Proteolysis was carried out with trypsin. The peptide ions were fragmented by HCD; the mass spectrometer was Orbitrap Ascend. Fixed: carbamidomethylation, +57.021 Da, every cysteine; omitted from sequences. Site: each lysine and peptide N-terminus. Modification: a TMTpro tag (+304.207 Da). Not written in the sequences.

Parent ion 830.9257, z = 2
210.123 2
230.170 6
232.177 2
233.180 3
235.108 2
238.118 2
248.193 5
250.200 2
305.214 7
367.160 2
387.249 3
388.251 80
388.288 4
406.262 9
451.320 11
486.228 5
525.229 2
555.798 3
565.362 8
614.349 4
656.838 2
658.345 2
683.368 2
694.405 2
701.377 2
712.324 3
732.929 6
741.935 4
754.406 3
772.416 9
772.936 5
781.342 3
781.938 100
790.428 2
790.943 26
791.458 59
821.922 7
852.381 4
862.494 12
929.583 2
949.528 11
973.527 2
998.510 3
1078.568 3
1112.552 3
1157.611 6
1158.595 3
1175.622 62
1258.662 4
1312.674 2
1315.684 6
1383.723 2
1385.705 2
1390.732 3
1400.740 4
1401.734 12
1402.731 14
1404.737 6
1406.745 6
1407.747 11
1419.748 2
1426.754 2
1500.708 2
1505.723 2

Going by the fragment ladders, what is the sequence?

Taking the precursor at m/z 830.9257 with its charge of 2+, we get a neutral mass of 1659.837 Da.

The y series goes from the C-terminus, and its starting value is water plus a proton (19.018):
y1 451.320: +432.302 = K(+304.21)
y2 565.362: +114.042 = N
y3 694.405: +129.043 = E
y4 791.458: +97.053 = P
y5 862.494: +71.036 = A
y6 949.528: +87.034 = S
y7 1078.568: +129.040 = E
y8 1175.622: +97.054 = P
Subtracting the last y ion from MH+: 485.22 = T(+79.97) with the terminal +304.21

b ions: N-terminus first, starting mass one proton (1.007):
b1 486.228: +485.221 = T(+79.97) with the terminal +304.21
b3 712.324: +226.096 = a gap consistent with E + P

Matched peptide: T[Phospho]PESAPENK. Calculated mass: 1659.837 Da.

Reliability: 99%
Explained peaks:
y1+: 451.32
y2+: 565.36
y3+: 694.41
y4+: 791.46
y5+: 862.49
y6+: 949.53
y7+: 1078.57
y8+: 1175.62
b1+: 486.23
b3+: 712.32
y8-H2O+: 1157.61
y8-NH3+: 1158.60
b3-H3PO4+: 614.35
b4-H3PO4+: 701.38
b4-H2O+: 781.34
b5-H3PO4+: 772.42
b5-H2O+: 852.38
b7-H3PO4+: 998.51
b8-H3PO4+: 1112.55
prec-H3PO4++: 781.94
prec-H2O++: 821.92
whole tag: 305.21